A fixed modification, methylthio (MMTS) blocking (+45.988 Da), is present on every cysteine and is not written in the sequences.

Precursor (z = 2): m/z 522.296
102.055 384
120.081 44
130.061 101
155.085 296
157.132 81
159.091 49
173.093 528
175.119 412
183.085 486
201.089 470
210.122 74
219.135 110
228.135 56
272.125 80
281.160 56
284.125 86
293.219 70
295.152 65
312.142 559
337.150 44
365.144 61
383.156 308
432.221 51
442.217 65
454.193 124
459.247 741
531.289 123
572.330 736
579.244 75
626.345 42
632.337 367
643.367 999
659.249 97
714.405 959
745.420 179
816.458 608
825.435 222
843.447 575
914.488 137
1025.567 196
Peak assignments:
175.119  y1 +R
432.221  y3 +QE
531.289  y4 +V
632.337  y5 +T
745.420  y6 +L
816.458  y7 +A
228.135  b2 +QV
210.122  b2-H2O
281.160  b3-H2O
102.055  immonium E
Possible peptides:
1. QVALTVQER [firm]
PTMs: none; Monoisotopic mass: 1042.5771 Da; Explained intensity: 22%; Measured neutral mass: 1042.577 Da; Residues the ladder does not order: Q1-V2, Q7-E8

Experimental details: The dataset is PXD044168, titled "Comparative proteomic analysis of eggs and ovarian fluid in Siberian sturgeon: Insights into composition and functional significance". Source species: Acipenser baerii. Enzymatic digestion was performed using trypsin. The experiment used Orbitrap Exploris 480 as its mass spectrometer.